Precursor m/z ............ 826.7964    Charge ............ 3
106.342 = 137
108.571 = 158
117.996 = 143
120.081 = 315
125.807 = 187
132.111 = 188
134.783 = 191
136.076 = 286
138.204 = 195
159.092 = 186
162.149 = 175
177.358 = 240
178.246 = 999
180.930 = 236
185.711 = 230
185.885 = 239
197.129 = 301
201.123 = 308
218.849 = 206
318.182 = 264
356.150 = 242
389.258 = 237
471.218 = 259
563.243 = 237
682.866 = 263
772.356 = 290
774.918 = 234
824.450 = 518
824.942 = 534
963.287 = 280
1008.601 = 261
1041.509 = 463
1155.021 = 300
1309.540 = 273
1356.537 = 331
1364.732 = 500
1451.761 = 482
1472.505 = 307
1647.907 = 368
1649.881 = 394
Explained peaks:
  824.450 y14^2
  1364.732 y11
  1451.761 y12
  1041.509 y8
  1647.907 y14
  120.081 F immonium
  136.076 Y immonium
  318.182 b3
  682.866 y11^2
Shortlist:
  IGFVTVTLPVSPIIAFDKQNYR, probability 0.60
Neutral mass: 2477.367 Da

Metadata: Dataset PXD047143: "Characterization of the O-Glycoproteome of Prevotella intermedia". The sample derives from Prevotella intermedia ATCC 25611 = DSM 20706. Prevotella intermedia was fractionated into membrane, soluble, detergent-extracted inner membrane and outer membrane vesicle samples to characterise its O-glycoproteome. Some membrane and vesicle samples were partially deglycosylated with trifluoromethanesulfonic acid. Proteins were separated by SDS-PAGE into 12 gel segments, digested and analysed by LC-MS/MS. Sample details: strain: ATCC 25611. Cleaved with trypsin. Recorded on Orbitrap Fusion Lumos.